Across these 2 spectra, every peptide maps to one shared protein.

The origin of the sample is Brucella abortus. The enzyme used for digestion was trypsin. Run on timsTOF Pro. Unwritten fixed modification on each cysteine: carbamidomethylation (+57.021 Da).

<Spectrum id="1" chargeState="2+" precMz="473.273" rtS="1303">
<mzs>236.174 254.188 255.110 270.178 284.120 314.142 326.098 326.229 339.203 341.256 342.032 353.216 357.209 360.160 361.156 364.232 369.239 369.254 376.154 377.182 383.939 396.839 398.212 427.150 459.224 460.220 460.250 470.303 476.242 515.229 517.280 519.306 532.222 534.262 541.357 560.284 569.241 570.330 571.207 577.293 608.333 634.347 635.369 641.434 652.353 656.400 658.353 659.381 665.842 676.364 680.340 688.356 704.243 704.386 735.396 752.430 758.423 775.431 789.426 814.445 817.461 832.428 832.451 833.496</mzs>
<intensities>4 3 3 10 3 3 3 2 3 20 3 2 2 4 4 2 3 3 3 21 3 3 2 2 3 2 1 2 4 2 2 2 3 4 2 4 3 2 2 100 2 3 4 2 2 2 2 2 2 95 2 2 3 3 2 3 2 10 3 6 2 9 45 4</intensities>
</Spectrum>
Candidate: IGVVTVSDR [99%]
What each peak is:
ion	m/z
b3	270.18
a4	341.26
b4	369.25
y3	377.18
y4-NH3	459.22
b5	470.30
y4	476.24
y5	577.29
b7	656.40
y6-H2O	658.35
y6	676.36
y7	775.43
y8-H2O	814.45
y8	832.45

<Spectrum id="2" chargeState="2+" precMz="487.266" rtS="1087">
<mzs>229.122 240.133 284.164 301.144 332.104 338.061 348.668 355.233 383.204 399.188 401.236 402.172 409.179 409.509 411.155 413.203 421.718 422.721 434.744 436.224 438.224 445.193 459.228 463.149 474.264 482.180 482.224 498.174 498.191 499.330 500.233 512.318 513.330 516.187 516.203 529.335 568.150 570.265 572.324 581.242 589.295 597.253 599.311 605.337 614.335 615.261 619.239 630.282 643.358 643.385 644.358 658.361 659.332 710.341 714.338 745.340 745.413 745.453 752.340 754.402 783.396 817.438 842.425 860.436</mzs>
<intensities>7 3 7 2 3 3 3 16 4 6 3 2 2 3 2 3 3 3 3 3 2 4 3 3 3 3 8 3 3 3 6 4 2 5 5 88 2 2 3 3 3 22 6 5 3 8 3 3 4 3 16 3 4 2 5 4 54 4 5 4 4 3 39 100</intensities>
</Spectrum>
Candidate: IDTDPSVVK [95%]
What each peak is:
ion	m/z
b2	229.12
internal DPSV	399.19
y8-H2O 2+	421.72
b4	445.19
y5	529.34
y6	644.36
b7-H2O	710.34
y7	745.41
y8-H2O	842.43
y8	860.44

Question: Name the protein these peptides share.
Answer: Molybdopterin adenylyltransferase (BruAb2_0726, Q577Q2).

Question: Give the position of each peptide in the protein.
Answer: IGVVTVSDR (3-11), IDTDPSVVK (159-167).

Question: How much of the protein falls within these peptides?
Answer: Covered residues: 18/172 (10%).